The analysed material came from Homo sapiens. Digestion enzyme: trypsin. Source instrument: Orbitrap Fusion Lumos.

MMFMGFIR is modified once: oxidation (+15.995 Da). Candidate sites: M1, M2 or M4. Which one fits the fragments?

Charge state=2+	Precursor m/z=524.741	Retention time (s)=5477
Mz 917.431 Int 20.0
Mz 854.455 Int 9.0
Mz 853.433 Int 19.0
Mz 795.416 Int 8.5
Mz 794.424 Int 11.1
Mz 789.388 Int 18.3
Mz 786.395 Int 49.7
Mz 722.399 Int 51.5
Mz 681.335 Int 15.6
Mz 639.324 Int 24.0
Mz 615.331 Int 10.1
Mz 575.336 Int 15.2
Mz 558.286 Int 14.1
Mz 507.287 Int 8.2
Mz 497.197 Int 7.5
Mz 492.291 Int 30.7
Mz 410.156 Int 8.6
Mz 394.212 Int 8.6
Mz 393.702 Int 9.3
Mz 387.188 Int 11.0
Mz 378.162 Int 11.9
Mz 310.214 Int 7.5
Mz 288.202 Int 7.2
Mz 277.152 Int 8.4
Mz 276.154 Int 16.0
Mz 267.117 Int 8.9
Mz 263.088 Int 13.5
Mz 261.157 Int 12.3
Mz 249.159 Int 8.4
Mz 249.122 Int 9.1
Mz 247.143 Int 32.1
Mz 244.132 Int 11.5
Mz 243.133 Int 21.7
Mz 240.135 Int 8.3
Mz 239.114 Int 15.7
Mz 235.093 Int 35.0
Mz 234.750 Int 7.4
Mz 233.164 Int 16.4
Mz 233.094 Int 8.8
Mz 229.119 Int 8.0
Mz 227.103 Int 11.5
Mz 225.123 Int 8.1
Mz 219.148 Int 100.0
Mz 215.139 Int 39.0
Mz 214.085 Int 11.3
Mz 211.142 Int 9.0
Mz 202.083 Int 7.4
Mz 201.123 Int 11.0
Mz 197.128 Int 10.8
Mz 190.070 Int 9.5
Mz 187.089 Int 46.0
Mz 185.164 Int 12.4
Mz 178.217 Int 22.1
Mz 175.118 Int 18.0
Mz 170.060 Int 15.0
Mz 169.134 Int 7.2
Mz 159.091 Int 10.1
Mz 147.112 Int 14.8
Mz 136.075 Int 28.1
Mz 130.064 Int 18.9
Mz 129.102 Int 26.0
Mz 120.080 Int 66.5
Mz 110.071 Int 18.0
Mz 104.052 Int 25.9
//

The site is M4, that is, MMFM[Oxidation]GFIR. The observation of b2 at 263.088, y5 at 639.324 and y6 at 786.395 is consistent with M4 and inconsistent with M2. A modification at M4 accounts for y5 at 639.324, y6 at 786.395 and y7 at 917.431, whereas one at M1 does not.

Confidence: 99%
Peak identities:
- imm M, 104.052
- imm F, 120.080
- y1, 175.118
- a2, 235.093
- b2, 263.088
- y2, 288.202
- y6^2+, 393.702
- b3, 410.156
- y4, 492.291
- y5, 639.324
- y6-64, 722.399
- y6, 786.395
- y7-64, 853.433
- y7, 917.431